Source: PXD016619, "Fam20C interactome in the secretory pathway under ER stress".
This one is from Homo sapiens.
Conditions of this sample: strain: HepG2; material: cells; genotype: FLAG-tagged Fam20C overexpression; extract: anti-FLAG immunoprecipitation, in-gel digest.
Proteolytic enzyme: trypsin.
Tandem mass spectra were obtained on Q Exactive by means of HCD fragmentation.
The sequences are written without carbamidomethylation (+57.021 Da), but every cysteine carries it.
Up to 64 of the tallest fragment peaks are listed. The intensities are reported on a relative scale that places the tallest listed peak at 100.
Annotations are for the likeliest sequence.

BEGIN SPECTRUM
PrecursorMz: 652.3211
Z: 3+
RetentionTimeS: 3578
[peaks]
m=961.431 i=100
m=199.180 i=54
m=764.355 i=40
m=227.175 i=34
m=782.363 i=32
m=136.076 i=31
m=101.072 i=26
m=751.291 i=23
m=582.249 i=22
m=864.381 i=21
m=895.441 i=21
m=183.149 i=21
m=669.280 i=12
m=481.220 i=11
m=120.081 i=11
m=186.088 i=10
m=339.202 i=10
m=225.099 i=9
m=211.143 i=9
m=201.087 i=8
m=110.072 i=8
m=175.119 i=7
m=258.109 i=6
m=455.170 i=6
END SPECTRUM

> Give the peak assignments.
{"101.072": "Imm-Q", "110.072": "Imm-H", "175.119": "y1", "183.149": "internal PL-CO", "199.180": "internal IL-CO", "211.143": "internal PL", "225.099": "b2", "227.175": "internal IL", "339.202": "internal PLQ", "481.220": "y7^2", "582.249": "b5", "669.280": "b6", "751.291": "y5", "764.355": "b7-H2O", "782.363": "b7", "864.381": "y6", "895.441": "b8", "961.431": "y7"}

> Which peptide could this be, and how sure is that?
SHDELSILVPLQQCCR
Reliability: 99%

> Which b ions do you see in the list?
b2, b5, b6, b7 and b8.

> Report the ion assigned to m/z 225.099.
The ion b2 gives the peak at m/z 225.099; it corresponds to the first 2 residues (SH), charge 1+.

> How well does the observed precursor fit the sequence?
Calc. m/z 652.3206, error +0.7 ppm.

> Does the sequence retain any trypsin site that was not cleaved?
Missed cleavages: none.